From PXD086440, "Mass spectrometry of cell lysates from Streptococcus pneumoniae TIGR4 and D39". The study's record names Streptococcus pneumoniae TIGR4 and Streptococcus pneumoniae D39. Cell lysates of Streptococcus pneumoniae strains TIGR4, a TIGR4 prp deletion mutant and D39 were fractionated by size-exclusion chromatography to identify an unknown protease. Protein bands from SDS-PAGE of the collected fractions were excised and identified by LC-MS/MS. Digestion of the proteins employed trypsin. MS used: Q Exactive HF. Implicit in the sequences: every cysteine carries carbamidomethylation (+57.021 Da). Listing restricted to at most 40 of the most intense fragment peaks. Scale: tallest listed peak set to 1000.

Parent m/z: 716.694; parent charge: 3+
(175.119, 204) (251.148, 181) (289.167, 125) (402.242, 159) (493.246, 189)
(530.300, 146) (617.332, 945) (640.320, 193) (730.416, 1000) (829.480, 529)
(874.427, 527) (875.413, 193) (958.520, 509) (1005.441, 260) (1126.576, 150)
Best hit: LHNQFYAMGQEVLSQINR (secure, 99%)
Modified residues: none | Chemical formula: C94H146N28O28S | Calculated monoisotopic mass: 2147.0582 Da | Share of listed intensity explained: 96% | Backbone bonds with an ion: 13 of 17 | Protein's organism: Streptococcus pneumoniae | Measured neutral mass: 2147.060 Da | Order not fixed by the main ion series: L1-H2, N3-Q4, Y6-A7, G9-Q10
Assigned peaks:
y1 +R: 175.119
y2 +N: 289.167
y3 +I: 402.242
y4 +Q: 530.300
y5 +S: 617.332
y6 +L: 730.416
y7 +V: 829.480
y8 +E: 958.520
b2 +LH: 251.148
b4 +NQ: 493.246
b5 +F: 640.320
b7 +YA: 874.427
b8 +M: 1005.441
y10-NH3: 1126.576